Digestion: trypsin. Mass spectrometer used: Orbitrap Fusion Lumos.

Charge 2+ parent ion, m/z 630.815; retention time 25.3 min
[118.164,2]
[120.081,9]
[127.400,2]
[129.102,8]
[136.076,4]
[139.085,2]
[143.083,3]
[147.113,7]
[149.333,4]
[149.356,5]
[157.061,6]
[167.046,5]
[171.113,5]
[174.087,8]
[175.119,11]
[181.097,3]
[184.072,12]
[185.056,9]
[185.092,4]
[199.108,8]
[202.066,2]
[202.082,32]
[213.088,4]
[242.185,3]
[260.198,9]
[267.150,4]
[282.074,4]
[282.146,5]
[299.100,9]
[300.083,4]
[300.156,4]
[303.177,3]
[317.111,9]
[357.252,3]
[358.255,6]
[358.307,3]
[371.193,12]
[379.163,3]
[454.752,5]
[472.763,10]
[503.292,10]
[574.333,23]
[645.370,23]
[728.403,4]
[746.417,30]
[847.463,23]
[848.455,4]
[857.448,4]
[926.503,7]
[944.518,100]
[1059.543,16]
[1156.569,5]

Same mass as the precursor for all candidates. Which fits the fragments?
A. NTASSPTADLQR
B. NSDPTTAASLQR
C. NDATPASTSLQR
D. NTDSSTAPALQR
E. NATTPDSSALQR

Option: B; peptide: NSDPTTAASLQR. Matched b and y ions per candidate: 2 for A, 12 for B, 3 for C, 2 for D and 3 for E.

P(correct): 0.99
Assignments:
m/z 175.119: y1
m/z 303.177: y2
m/z 503.292: y4
m/z 574.333: y5
m/z 645.370: y6
m/z 746.417: y7
m/z 847.463: y8
m/z 944.518: y9
m/z 472.763: y9(2+)
m/z 1059.543: y10
m/z 202.082: b2
m/z 317.111: b3
m/z 728.403: y7-18
m/z 926.503: y9-18
m/z 184.072: b2-18
m/z 185.056: b2-17
m/z 299.100: b3-18
m/z 300.083: b3-17
m/z 174.087: a2
m/z 143.083: internal-AA
m/z 171.113: internal-PT-28
m/z 181.097: internal-PT-18
m/z 185.092: internal-DP-28
m/z 199.108: internal-PT
m/z 213.088: internal-DP
m/z 282.146: internal-PTT-18
m/z 300.156: internal-PTT
m/z 371.193: internal-PTTA